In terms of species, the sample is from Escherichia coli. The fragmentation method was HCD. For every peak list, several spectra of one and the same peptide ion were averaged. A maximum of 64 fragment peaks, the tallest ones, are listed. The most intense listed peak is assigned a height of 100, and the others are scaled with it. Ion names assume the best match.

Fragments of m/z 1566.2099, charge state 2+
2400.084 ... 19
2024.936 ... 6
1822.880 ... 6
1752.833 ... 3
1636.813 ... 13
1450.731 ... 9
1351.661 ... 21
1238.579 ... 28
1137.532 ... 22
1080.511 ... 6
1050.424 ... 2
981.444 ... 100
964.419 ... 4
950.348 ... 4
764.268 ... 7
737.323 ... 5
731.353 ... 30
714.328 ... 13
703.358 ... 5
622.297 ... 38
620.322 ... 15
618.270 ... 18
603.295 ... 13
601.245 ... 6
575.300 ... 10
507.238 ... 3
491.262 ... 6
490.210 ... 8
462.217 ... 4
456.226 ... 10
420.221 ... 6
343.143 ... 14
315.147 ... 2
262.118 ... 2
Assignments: 420.221 y4; 491.262 y5 +A; 622.297 y6 +M; 737.323 y7 +D; 981.444 y9 +PF; 1080.511 y10 +V; 1137.532 y11 +G; 1238.579 y12 +T; 1351.661 y13 +I; 1450.731 y14 +V; 1636.813 y15 +W; 1822.880 y17 +AD; 2024.936 y19 +SD; 2400.084 y22 +PYD; 964.419 y9-NH3; 714.328 b6-H2O
Interpretation: LPMN[+0.9840]FQPYDSDADWVITGVPFDMATSGR
Estimated probability: 65%
Other candidates: LPMNFQ[+0.9840]PYDSDADWVITGVPFDMATSGR (prob. 30%)
Protein: Agmatinase (speB, P60651); Residues: 22-49